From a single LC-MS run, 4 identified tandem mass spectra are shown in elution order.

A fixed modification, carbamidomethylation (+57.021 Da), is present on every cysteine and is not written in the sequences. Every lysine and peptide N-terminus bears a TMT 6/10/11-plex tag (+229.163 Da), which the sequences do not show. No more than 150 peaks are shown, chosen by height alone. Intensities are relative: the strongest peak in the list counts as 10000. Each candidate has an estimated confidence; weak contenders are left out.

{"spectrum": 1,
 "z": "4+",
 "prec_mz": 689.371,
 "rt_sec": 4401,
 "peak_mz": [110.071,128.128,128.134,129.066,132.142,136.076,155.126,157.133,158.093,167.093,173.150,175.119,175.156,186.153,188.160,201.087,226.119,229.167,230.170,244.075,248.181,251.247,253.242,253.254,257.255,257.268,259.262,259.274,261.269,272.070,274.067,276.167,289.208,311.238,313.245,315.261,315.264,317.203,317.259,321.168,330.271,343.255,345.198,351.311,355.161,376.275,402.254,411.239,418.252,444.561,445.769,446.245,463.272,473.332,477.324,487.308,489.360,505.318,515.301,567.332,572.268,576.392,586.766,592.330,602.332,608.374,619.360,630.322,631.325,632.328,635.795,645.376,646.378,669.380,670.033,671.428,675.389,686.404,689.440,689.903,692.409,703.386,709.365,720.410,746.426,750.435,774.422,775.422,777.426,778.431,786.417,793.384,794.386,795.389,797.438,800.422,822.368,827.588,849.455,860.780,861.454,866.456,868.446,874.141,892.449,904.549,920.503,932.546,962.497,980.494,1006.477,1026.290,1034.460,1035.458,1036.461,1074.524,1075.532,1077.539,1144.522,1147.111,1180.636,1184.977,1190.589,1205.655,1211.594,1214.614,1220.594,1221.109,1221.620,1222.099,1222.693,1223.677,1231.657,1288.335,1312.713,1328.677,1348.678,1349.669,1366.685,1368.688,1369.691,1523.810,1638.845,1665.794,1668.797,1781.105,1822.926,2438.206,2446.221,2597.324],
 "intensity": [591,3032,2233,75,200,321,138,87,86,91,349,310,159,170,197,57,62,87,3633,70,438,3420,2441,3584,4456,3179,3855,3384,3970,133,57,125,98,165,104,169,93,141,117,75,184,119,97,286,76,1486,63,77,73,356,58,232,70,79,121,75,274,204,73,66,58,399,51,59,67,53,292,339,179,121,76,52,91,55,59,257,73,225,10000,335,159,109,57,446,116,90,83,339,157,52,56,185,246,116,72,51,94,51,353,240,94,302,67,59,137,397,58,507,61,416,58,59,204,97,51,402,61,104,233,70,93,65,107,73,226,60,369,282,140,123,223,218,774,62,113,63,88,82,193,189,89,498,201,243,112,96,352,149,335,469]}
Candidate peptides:
#1 SEKEPSN(deam)GEKMETNEK | 90%
PTMs: deamidation on N7
Formula: C105[13C]16H200N24[15N]4O41S
Matched intensity: 22%
Peaks accounted for: 128.128 reporter ion; 128.134 reporter ion; 230.170 tag ion; 289.208 a(1); 317.203 b(1); 376.275 y(1); 402.254 b(3)(2+); 418.252 a(2); 446.245 b(2); 487.308 y(2)-H2O; 505.318 y(2); 515.301 b(5)(2+); 592.330 b(10)(3+); 602.332 y(3)-NH3; 619.360 y(3); 669.380 y(7)(2+); 703.386 y(4)-NH3; 709.365 b(9)(2+); 720.410 y(4); 849.455 y(5); 904.549 a(4); 932.546 b(4); 980.494 y(6); 1231.657 b(7); 1523.810 y(9); 1638.845 y(10); 1822.926 y(12)

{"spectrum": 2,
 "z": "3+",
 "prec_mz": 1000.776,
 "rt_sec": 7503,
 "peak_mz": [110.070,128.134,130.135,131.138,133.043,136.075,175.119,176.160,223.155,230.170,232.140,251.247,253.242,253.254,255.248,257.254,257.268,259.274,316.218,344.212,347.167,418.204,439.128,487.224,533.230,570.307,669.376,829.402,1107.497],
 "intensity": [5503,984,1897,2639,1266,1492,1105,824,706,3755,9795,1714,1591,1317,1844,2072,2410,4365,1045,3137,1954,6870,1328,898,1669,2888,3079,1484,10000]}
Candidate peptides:
#1 NPEVCYDHIGCFSNVAPYDN(deam)AN(deam)GR | 90%
PTMs: deamidation on N20 and deamidation on N22
Formula: C125[13C]4H187N34[15N]O44S2
Matched intensity: 78%
Protein: Lipase domain-containing protein (MGAL_10B014635, A0A8B6HBJ5)
Peaks accounted for: 110.070 immonium H; 128.134 reporter ion; 130.135 reporter ion; 131.138 reporter ion; 133.043 immonium C(cam); 136.075 immonium Y; 175.119 y(1); 230.170 tag ion; 232.140 y(2); 316.218 a(1); 344.212 b(1); 347.167 y(3); 418.204 y(4); 439.128 internal-CYD; 533.230 y(5); 570.307 b(3); 669.376 b(4); 829.402 b(5); 1107.497 b(7)

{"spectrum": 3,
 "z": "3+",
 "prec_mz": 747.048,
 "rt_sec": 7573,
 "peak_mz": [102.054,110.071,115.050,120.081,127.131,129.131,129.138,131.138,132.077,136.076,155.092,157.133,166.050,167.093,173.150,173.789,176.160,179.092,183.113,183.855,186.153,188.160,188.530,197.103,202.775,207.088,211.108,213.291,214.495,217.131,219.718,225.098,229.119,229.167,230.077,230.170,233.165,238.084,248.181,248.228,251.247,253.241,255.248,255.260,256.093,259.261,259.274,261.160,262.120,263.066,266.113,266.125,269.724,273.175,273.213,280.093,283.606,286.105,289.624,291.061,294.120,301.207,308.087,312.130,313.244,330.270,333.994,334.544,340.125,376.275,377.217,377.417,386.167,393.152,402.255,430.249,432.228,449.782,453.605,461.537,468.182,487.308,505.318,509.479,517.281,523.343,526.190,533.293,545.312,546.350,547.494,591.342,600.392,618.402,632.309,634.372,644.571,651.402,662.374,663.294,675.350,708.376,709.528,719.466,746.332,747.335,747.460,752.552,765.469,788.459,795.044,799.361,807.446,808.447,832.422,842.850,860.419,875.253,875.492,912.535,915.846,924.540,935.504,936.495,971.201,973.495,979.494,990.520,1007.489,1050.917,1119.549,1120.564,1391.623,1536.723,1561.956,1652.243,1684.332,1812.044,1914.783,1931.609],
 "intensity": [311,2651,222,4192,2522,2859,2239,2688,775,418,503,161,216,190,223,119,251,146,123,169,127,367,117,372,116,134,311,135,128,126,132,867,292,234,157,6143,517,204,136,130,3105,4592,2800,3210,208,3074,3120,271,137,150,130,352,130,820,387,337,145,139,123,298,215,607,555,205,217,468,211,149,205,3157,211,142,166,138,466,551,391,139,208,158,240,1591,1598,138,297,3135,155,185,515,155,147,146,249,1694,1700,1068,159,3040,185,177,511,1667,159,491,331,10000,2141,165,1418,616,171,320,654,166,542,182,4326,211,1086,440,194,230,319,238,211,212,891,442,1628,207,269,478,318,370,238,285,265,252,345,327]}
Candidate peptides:
#1 AESDDLFLEN(deam)SHQFK | 90%
PTMs: deamidation on N10
Formula: C94[13C]8H153N21[15N]2O33
Matched intensity: 43%
Protein: Peptidase S54 rhomboid domain-containing protein (MGAL_10B039153, A0A8B6CLZ0)
Peaks accounted for: 102.054 immonium E; 110.071 immonium H; 120.081 immonium F; 127.131 reporter ion; 129.131 reporter ion; 129.138 reporter ion; 131.138 reporter ion; 230.170 tag ion; 273.213 a(1); 301.207 b(1); 340.125 internal-N(deam)SH; 376.275 y(1); 402.255 a(2); 430.249 b(2); 468.182 internal-N(deam)SHQ; 517.281 b(3); 523.343 y(2); 632.309 b(4); 634.372 y(3)-NH3; 651.402 y(3); 788.459 y(4); 832.422 a(6); 860.419 b(6); 875.492 y(5); 973.495 y(6)-NH3; 979.494 a(7); 990.520 y(6); 1007.489 b(7); 1120.564 b(8)

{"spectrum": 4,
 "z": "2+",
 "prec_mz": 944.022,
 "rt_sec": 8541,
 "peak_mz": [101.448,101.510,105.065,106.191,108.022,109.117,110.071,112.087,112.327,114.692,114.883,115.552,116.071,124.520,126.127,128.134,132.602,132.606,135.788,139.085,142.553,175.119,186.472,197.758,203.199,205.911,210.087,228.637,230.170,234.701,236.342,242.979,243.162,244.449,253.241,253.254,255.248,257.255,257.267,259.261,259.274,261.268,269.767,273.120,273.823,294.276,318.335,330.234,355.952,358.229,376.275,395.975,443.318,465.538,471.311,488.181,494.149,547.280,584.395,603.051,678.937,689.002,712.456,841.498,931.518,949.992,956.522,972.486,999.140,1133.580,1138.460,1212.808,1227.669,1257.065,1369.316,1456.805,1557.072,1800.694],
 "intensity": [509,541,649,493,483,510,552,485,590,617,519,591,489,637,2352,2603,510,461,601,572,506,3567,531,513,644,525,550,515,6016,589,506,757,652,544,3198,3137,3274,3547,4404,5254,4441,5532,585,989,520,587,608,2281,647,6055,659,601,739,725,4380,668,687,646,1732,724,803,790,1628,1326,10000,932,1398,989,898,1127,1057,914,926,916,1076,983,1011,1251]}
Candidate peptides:
#1 QLIQEN(deam)GLTLGSLDR | 90%
PTMs: deamidation on N6
Formula: C78[13C]4H140N21[15N]O28
Matched intensity: 41%
Protein: Ribose-5-phosphate isomerase (MGAL_10B033314, A0A8B6FAZ7)
Peaks accounted for: 112.087 immonium R-NH3; 126.127 reporter ion; 128.134 reporter ion; 175.119 y(1); 230.170 tag ion; 273.120 y(2)-NH3; 330.234 a(1); 358.229 b(1); 443.318 a(2); 471.311 b(2); 547.280 y(5); 584.395 b(3); 712.456 b(4); 841.498 b(5); 931.518 y(9); 956.522 b(6); 1227.669 b(9)

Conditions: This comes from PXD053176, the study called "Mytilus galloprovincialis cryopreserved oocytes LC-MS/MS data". Origin (species): Mytilus galloprovincialis. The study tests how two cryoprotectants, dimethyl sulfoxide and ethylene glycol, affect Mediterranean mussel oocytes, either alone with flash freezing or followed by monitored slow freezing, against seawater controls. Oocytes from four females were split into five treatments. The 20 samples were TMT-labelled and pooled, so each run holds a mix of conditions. Recorded for this sample: material: oocytes; multiplexed conditions: seawater control, DMSO 1.5 M, ethylene glycol 1.5 M, each cryoprotectant with flash freezing or monitored slow freezing; fraction: 3. Cleavage enzyme: trypsin. The measurements were made on LTQ Orbitrap Elite.